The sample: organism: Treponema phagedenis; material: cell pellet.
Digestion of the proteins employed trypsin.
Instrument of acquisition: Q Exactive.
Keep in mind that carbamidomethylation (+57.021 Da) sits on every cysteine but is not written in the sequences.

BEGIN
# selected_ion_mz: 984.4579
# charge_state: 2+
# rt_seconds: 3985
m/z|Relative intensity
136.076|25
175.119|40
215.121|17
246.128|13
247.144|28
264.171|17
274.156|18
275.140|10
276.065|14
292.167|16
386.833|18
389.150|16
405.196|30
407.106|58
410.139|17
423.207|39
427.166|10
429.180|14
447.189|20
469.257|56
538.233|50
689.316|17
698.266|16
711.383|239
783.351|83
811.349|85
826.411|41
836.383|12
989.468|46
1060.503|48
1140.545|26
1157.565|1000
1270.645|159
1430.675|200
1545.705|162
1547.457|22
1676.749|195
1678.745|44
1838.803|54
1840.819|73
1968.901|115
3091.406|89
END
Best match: KYMDCLPAYDLEFFR
Confidence: 0.99
Next best: none
Error: +2.8 ppm
Share of listed intensity explained: 84%
Cleavages seen: 11 of 14
Neutral mass: 1966.901 Da
Order taken from the database: K1-Y2, L11-E12
Marked peaks: {"1157.565": "y9", "711.383": "y5", "1430.675": "y11", "1676.749": "y13", "1545.705": "y12", "1270.645": "y10", "811.349": "b6", "783.351": "a6", "407.106": "int MDC", "469.257": "y3", "538.233": "b4", "1060.503": "y8", "989.468": "y7", "826.411": "y6", "175.119": "y1", "423.207": "b3", "405.196": "b3-H2O", "1140.545": "y9-NH3", "136.076": "imm(Y)", "447.189": "int PAYD", "274.156": "b2-H2O", "689.316": "int PAYDLE", "264.171": "a2", "410.139": "int YMD", "292.167": "b2", "389.150": "int DCL", "698.266": "b5", "276.065": "int DC", "275.140": "b2-NH3"}